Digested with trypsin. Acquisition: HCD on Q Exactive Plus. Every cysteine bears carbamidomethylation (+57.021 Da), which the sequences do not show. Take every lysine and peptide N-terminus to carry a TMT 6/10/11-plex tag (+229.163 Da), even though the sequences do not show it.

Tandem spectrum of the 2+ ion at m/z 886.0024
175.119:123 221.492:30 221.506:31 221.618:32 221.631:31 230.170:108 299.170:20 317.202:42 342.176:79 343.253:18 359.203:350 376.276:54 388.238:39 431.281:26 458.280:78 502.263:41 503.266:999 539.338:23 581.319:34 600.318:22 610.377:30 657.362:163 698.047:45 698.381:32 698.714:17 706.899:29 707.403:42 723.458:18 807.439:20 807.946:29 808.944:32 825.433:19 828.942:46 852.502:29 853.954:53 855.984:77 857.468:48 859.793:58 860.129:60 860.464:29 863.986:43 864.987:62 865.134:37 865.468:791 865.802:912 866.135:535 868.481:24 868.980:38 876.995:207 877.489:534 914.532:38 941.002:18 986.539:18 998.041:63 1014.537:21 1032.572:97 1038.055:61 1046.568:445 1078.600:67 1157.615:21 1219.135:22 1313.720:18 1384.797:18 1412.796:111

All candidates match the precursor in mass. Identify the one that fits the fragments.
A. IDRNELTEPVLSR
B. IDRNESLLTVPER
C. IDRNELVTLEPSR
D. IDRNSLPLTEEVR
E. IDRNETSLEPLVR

IDRNELVTLEPSR, candidate C. The b and y ions that match come to 8 for A, 8 for B, 11 for C, 6 for D and 8 for E.

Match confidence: high
Assignments: y(1) 175.119, cleaved tag 230.170, y(3)-17 342.176, b(1) 343.253, y(3) 359.203, b(2) 458.280, y(11)^2 657.362, b(10)-17^2 698.381, b(10)^2 706.899, b(10)^2 13C 707.403, b(5) 857.468, p-18^2 876.995, p-17^2 877.489, y(8) 914.532, y(10) 1157.615, y(11) 1313.720, a(10) 1384.797, b(10) 1412.796